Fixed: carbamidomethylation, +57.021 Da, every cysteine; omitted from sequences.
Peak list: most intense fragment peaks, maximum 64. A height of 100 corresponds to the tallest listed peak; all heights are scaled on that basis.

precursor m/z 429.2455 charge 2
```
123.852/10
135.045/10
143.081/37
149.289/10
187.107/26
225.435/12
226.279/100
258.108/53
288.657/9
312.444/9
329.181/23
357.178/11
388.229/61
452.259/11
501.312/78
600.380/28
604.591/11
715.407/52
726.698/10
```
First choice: AADVIAAAR
Estimated probability: 99%
PTMs: none
Molecular formula: C36H64N12O12
Calculated mass: 856.4767 Da
Share of listed intensity explained: 61%
Backbone bonds with an ion: 4 of 8
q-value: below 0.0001
Taxon: Chlamydomonas reinhardtii
Precursor neutral mass: 856.476 Da
Fragment assignments:
```
123.852/10 ?
135.045/10 ?
143.081/37 b2
149.289/10 ?
187.107/26 ?
225.435/12 ?
226.279/100 ?
258.108/53 b3
288.657/9 ?
312.444/9 ?
329.181/23 a4
357.178/11 b4
388.229/61 y4
452.259/11 ?
501.312/78 y5
600.380/28 y6
604.591/11 ?
715.407/52 y7
726.698/10 ?
```

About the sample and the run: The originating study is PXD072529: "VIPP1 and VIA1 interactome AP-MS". Species in the dataset: Synechocystis sp. PCC 6803 and Chlamydomonas reinhardtii. Sample conditions: extract: co-immunoprecipitation eluate, in-gel trypsin digest. Proteins were cut into peptides with trypsin. Fragmentation was done with HCD.